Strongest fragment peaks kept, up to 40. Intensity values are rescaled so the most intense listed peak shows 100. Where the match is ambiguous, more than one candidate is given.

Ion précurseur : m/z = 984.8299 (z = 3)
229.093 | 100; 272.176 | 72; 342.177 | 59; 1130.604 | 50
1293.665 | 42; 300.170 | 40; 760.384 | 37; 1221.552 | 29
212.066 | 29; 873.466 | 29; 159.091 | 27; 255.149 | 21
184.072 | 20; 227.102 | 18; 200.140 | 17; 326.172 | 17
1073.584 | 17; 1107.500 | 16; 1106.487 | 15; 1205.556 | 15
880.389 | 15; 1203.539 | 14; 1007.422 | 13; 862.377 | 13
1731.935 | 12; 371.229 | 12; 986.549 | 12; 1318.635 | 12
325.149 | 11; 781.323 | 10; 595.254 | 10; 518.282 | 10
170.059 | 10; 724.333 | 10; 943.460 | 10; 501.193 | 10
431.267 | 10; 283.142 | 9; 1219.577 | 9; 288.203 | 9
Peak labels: 229.093 (b(2)); 342.177 (b(3)); 1130.604 (y(10)); 1293.665 (y(11)); 760.384 (y(6)); 1221.552 (b(12)); 212.066 (b(2)-NH3); 873.466 (y(7)); 227.102 (PE internal); 326.172 (PEV internal); 1073.584 (y(9)); 1203.539 (b(12)-H2O); 371.229 (y(3)-H2O); 986.549 (y(8)); 325.149 (b(3)-NH3); 518.282 (y(4)); 724.333 (b(14)++); 501.193 (NQEE internal)
Peptide call: NNIVDAANNHSAPEVLYGSLLNQEELK (prob. 0.90)
Calculated mass: 2951.4625 Da | Mass error: +1.8 ppm | Bond coverage: 11 of 26 | From protein: Nuclear receptor-interacting protein 1 (NRIP1, P48552) | Residues: 875-901 | Organism: Homo sapiens | Stretches of unproven order: V4-A12, P13-E14, V15-L16, N22-Q23, E24-K27

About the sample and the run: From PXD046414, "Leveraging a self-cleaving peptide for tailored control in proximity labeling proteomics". Sample source (organism): Homo sapiens. Sample details: material: cells; extract: streptavidin pull-down of biotinylated proteins. Digestion: trypsin. The instrument was Q Exactive HF. Note that fragments of known charge are reported as if singly charged.